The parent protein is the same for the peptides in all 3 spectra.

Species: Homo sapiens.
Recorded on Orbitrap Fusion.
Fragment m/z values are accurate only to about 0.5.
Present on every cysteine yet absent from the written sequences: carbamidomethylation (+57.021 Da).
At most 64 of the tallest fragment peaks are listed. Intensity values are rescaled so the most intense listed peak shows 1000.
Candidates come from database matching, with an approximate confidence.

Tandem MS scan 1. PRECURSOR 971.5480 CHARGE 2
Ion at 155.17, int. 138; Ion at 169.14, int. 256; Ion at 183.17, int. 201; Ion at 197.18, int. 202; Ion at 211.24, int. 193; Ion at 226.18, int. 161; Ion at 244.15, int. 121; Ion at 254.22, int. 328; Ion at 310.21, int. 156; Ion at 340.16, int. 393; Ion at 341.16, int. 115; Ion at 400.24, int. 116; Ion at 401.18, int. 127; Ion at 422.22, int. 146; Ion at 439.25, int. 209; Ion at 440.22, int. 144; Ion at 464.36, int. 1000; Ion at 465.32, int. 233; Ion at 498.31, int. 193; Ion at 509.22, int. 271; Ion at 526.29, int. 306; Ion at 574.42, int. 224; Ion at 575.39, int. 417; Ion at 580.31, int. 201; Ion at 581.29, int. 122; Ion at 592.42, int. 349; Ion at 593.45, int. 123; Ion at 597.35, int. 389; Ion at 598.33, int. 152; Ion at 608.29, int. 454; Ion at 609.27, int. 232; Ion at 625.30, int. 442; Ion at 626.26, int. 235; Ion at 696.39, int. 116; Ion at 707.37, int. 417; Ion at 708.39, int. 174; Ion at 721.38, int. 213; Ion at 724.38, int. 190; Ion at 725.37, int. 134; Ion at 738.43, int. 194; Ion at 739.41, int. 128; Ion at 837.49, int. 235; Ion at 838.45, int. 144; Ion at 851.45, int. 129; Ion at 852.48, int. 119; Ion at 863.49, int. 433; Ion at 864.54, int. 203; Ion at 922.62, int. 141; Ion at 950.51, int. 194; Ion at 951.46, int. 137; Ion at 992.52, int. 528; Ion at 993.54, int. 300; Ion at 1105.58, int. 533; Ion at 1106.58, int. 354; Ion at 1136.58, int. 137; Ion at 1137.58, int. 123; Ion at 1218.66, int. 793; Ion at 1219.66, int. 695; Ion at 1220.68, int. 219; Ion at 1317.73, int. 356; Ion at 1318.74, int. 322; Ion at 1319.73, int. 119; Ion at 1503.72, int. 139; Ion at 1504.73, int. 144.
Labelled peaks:
* 464.36 = y4
* 1218.66 = y11
* 1219.66 = y11 M+1
* 1105.58 = y10
* 992.52 = y9
* 608.29 = b6-NH3
* 625.30 = b6
* 863.49 = y8
* 707.37 = y6
* 575.39 = y5-NH3
* 1317.73 = y12
* 1106.58 = y10 M+1
* 592.42 = y5
* 254.22 = y2
* 1318.74 = y12 M+1
* 993.54 = y9 M+1
* 169.14 = a2
* 837.49 = b8
* 626.26 = b6 M+1
* 465.32 = y4 M+1
* 609.27 = b6-NH3 M+1
* 574.42 = y5-H2O
* 439.25 = b5
* 864.54 = y8 M+1
* 197.18 = b2
* 950.51 = b9
* 724.38 = b7
* 708.39 = y6 M+1
* 422.22 = b5-NH3
* 838.45 = b8 M+1
* 1504.73 = y13 M+1
* 1503.72 = y13
* 155.17 = y1
* 1136.58 = b11
* 951.46 = b9 M+1
* 593.45 = y5 M+1
* 1137.58 = b11 M+1
* 696.39 = a7
Candidates, best first:
* VPAGNWVLIEGVDQPIVK[+8.0142] (0.99)

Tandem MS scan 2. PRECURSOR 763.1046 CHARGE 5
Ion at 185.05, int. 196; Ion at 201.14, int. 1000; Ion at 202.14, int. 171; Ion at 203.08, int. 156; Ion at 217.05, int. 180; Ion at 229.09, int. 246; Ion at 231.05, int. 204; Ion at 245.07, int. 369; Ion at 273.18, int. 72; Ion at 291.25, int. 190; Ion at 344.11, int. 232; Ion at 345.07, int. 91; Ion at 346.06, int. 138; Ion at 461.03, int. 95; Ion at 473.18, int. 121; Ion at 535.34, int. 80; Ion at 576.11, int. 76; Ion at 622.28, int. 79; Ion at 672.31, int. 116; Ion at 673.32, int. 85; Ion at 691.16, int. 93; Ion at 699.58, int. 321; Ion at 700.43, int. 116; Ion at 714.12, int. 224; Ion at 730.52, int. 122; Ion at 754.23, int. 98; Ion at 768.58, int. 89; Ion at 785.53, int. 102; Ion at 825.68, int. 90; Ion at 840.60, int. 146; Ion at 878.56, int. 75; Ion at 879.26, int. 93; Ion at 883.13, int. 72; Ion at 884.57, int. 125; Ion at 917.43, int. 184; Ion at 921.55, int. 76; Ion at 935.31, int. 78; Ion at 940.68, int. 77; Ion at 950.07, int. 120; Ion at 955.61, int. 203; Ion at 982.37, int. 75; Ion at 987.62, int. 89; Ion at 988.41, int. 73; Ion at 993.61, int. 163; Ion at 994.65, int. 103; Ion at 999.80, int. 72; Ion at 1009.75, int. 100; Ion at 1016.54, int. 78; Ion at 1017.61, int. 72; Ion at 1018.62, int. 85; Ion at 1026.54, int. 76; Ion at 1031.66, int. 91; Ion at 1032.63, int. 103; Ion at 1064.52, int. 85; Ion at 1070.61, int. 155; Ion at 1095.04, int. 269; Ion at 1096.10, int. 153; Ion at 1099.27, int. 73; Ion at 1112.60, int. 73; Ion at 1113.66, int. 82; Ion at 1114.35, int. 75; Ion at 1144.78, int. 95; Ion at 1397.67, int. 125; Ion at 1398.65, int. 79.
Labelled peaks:
* 201.14 = a2
* 699.58 = y12^2+
* 1095.04 = y19^2+
* 229.09 = b2
* 344.11 = b3
* 291.25 = y2
* 993.61 = y26^3+
* 1397.67 = y12
* 884.57 = y7
* 730.52 = y19^3+
* 473.18 = b4
* 672.31 = y5
* 785.53 = y6
* 1144.78 = y20^2+
* 825.68 = y14^2+
* 535.34 = y4
* 622.28 = y10^2+
* 1398.65 = y12 M+1
* 940.68 = y16^2+
* 878.56 = y23^3+
* 1112.60 = y9
* 883.13 = y15^2+
* 273.18 = y2-H2O
Candidates, best first:
* DLDEMDDDDDDDDVGDHDDDHPGMEVVLHEDK[+8.0142]K[+8.0142] (0.99)

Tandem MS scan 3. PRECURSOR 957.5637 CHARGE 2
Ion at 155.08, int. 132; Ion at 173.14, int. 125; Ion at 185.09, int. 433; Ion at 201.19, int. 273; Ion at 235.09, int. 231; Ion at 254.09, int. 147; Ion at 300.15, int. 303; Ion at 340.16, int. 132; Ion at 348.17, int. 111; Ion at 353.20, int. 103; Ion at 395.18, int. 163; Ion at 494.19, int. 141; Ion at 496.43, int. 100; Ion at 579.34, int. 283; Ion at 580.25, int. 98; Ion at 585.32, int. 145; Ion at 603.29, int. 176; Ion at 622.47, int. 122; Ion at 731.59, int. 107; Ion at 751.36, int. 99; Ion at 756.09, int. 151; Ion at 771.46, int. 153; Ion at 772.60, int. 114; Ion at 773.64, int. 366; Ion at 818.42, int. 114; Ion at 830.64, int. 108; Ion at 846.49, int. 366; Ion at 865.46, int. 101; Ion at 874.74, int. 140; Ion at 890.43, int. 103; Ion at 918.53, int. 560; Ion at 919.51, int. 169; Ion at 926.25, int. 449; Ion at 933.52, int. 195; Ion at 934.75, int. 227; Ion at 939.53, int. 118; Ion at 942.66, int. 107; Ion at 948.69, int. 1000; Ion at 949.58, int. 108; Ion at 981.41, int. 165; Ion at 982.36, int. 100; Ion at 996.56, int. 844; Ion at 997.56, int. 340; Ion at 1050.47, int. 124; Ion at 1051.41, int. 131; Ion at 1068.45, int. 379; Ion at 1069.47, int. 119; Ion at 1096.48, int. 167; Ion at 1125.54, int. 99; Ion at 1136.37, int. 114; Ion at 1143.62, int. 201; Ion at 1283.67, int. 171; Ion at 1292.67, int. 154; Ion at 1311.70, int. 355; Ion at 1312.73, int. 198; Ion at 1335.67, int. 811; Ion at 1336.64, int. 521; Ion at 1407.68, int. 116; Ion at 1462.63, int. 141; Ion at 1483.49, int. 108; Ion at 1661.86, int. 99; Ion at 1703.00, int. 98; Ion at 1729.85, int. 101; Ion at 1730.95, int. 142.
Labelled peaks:
* 948.69 = parent-H2O^2+
* 996.56 = y9
* 1335.67 = y12
* 918.53 = b8
* 1336.64 = y12 M+1
* 185.09 = y1
* 773.64 = b14^2+
* 1311.70 = b12
* 997.56 = y9 M+1
* 300.15 = b3
* 579.34 = b5
* 201.19 = b2
* 1143.62 = b10
* 1312.73 = b12 M+1
* 603.29 = y5
* 919.51 = b8 M+1
* 395.18 = b4-H2O
* 771.46 = b7-H2O or y7
* 585.32 = y5-H2O
* 173.14 = a2
* 1729.85 = b16
* 865.46 = b16^2+
* 1125.54 = y10
* 751.36 = y13^2+
* 580.25 = b5 M+1
Candidates, best first:
* SIVIR[+10.0083]PLEPQPAPHLAR[+10.0083] (0.99)

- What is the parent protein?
  116 kDa U5 small nuclear ribonucleoprotein component (EFTUD2, Q15029).

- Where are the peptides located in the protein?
  DLDEMDDDDDDDDVGDHDDDHPGMEVVLHEDKK (32-64), VPAGNWVLIEGVDQPIVK (544-561), SIVIRPLEPQPAPHLAR (915-931).

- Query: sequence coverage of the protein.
  Sequence coverage is 7% (68 of 972 residues).